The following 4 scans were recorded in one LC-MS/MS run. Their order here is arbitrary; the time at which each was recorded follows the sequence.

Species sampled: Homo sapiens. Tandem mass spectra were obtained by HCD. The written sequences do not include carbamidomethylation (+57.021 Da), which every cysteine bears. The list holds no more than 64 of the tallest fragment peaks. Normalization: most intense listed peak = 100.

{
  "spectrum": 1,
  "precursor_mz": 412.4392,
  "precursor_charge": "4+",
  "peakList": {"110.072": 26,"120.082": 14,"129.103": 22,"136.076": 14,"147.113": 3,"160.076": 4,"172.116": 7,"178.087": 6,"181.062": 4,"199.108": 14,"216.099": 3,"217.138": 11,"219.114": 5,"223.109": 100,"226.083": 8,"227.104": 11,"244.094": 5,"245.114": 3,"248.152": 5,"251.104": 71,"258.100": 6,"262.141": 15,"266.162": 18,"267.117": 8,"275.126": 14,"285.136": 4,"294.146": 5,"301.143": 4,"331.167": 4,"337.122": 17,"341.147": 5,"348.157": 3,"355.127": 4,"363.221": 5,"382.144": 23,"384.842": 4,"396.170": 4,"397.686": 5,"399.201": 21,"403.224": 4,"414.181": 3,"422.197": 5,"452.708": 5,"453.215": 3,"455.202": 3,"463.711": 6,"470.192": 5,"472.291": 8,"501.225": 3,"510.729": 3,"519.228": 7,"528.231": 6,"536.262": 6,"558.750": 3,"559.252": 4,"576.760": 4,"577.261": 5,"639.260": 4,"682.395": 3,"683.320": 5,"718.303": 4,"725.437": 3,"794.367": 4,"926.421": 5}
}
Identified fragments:
262.141 y2+
399.201 y3+
536.262 y4+
926.421 y7+
463.711 y7++
528.231 y8++
576.760 y9++
384.842 y9+++
251.104 b2+
382.144 b3+
245.114 y2-NH3+
519.228 y4-NH3+
794.367 y6-H2O+
397.686 y6-H2O++
455.202 y7-NH3++
223.109 a2+
199.108 int PE-CO
216.099 int EN-CO
226.083 int EN-H2O
227.104 int PE
244.094 int EN
266.162 int HK
275.126 int HH
285.136 int FH
341.147 int PEN
396.170 int EFH-H2O
403.224 int HHK
414.181 int EFH
422.197 int FHH
470.192 int PENE
110.072 immonium H
120.082 immonium F
136.076 immonium Y
577.261 y9++ iso1
Leading candidate: SYMIPENEFHHKD (very strong, 99%)
Elution time: 34.3 minutes

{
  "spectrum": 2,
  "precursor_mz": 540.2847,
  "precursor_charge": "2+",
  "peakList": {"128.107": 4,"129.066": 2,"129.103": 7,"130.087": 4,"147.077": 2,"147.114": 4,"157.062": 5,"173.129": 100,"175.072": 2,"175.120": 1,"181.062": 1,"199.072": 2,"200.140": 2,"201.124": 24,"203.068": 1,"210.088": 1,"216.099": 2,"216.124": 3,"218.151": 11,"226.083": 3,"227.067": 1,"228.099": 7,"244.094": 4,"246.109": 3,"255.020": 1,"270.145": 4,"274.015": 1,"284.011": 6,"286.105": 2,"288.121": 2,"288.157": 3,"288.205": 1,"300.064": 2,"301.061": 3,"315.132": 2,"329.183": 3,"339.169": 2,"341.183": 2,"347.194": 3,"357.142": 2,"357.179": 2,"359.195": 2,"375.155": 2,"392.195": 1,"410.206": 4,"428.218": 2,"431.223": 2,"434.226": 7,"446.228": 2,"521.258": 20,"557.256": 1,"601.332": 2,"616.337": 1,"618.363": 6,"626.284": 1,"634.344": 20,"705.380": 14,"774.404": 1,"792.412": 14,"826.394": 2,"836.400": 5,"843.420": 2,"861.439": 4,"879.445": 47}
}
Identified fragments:
147.114 y1+
218.151 y2+
347.194 y3+
434.226 y4+
521.258 y5+
634.344 y6+
705.380 y7+
792.412 y8+
879.445 y9+
201.124 b2+
288.157 b3+
446.228 b5+
129.103 y1-H2O+
130.087 y1-NH3+
200.140 y2-H2O+
329.183 y3-H2O+
616.337 y6-H2O+
774.404 y8-H2O+
861.439 y9-H2O+
431.223 y9-H2O++
270.145 b3-H2O+
357.179 b4-H2O+
428.218 b5-H2O+
173.129 a2+
147.077 int SS-CO
157.062 int SS-H2O
175.072 int SS
228.099 int SSA-H2O
246.109 int SSA
288.121 int SEA
359.195 int LSSA
375.155 int SSEA
Leading candidate: SLSSALSSEAK (very strong, 99%)
Elution time: 32.2 minutes

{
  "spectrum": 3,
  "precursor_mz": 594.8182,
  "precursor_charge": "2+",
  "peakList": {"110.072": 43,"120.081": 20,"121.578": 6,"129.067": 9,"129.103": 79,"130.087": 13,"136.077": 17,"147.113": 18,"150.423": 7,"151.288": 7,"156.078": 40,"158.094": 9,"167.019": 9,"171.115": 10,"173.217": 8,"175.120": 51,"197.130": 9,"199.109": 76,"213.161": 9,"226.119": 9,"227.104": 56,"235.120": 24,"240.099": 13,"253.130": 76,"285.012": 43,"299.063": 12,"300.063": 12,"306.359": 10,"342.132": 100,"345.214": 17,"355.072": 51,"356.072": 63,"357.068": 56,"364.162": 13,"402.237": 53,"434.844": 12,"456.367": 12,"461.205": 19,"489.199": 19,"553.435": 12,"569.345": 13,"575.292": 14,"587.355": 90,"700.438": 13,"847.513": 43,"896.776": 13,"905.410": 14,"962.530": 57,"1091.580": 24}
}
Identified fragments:
147.113 y1+
345.214 y3+
402.237 y4+
587.355 y6+
700.438 y7+
847.513 y8+
962.530 y9+
1091.580 y10+
227.104 b2+
342.132 b3+
489.199 b4+
129.103 y1-H2O+
130.087 y1-NH3+
569.345 y6-H2O+
199.109 a2+
461.205 a4+
171.115 int LG
120.081 immonium F
Leading candidate: PEDFLGKGPTK (very strong, 99%)
Elution time: 32.0 minutes

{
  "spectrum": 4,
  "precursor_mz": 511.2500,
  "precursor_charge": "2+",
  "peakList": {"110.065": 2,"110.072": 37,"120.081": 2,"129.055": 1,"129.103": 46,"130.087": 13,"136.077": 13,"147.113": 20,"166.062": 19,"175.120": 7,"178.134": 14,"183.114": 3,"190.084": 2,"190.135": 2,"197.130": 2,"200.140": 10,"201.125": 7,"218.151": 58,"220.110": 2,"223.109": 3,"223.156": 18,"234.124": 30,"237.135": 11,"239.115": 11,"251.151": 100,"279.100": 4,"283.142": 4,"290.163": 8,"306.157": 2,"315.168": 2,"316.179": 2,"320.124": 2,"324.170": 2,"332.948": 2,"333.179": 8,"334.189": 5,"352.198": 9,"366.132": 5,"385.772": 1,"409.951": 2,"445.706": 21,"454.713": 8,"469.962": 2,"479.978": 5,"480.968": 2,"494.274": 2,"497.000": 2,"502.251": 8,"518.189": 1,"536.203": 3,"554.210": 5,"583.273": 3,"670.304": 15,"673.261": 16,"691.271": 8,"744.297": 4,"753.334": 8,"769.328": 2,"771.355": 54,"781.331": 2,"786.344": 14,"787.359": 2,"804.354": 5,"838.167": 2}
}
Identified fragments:
147.113 y1+
218.151 y2+
333.179 y3+
583.273 y5+
670.304 y6+
771.355 y7+
454.713 y8++
251.151 b2+
352.198 b3+
804.354 b7+
129.103 y1-H2O+
130.087 y1-NH3+
200.140 y2-H2O+
201.125 y2-NH3+
315.168 y3-H2O+
445.706 y8-H2O++
334.189 b3-H2O+
786.344 b7-H2O+
223.156 a2+
502.251 p-H2O++
239.115 int HT
279.100 int YD
366.132 int SYD
110.072 immonium H
136.077 immonium Y
Leading candidate: LHTSSYDAK (strong, 90%)
Elution time: 28.9 minutes